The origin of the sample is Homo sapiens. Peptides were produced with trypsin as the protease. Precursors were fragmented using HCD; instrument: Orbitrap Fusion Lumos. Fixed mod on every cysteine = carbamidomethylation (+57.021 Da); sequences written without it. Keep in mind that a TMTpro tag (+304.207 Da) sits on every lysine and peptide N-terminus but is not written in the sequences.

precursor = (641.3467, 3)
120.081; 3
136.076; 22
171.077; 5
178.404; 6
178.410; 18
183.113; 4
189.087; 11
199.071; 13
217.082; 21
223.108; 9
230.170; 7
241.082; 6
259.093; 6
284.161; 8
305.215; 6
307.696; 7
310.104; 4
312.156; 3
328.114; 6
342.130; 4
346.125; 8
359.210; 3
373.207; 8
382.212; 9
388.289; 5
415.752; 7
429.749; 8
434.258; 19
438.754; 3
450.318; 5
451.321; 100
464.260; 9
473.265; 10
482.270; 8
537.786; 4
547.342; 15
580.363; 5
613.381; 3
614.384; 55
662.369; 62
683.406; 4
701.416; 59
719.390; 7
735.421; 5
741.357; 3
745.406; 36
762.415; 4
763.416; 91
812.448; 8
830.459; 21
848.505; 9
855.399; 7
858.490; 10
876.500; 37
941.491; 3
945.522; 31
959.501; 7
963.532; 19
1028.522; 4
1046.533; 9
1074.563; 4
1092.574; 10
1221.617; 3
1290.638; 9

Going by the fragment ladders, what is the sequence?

Given a precursor m/z of 641.3467 and a charge of 3+, the neutral mass equals 1921.018 Da.

y-ion series, C-terminus onward, starting at 19.018 (water plus a proton):
y1 451.321: +432.303 = K(+304.21)
y2 614.384: +163.063 = Y
y3 701.416: +87.032 = S
y4 830.459: +129.043 = E
y5 959.501: +129.042 = E
y6 1046.533: +87.032 = S
From: last y ion; to: whole peptide (MH+); difference: 875.49 = residues not identified by this step

The b ladder begins at 1.007 (a proton) and is read from the N-terminus:
b1 434.258: +433.251 = E with the terminal +304.21
b2 547.342: +113.084 = L/I
b3 662.369: +115.027 = D
b4 763.416: +101.047 = T
b5 876.500: +113.084 = L/I
b6 963.532: +87.032 = S
b7 1092.574: +129.042 = E
b8 1221.617: +129.043 = E
Difference between MH+ less water and the last b ion: 682.40 = residues not identified by this step

Record: peptide ELDTLSEESYK, matched; mass 1921.018 Da, calculated. These steps cannot tell L from I.

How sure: near certain
Marked peaks: 451.321 [y1], 614.384 [y2], 307.696 [y2^2], 701.416 [y3], 830.459 [y4], 959.501 [y5], 1046.533 [y6], 434.258 [b1], 547.342 [b2], 662.369 [b3], 763.416 [b4], 876.500 [b5], 963.532 [b6], 1092.574 [b7], 1221.617 [b8], 683.406 [y3-18], 812.448 [y4-18], 941.491 [y5-18], 1028.522 [y6-18], 745.406 [b4-18], 858.490 [b5-18], 945.522 [b6-18], 1074.563 [b7-18], 1290.638 [b9-18], 735.421 [a4], 848.505 [a5], 189.087 [internal DT-28], 199.071 [internal DT-18], 217.082 [internal DT], 241.082 [internal EE-18], 259.093 [internal EE], 328.114 [internal SEE-18], 346.125 [internal SEE], 136.076 [imm. Y], 305.215 [intact tag]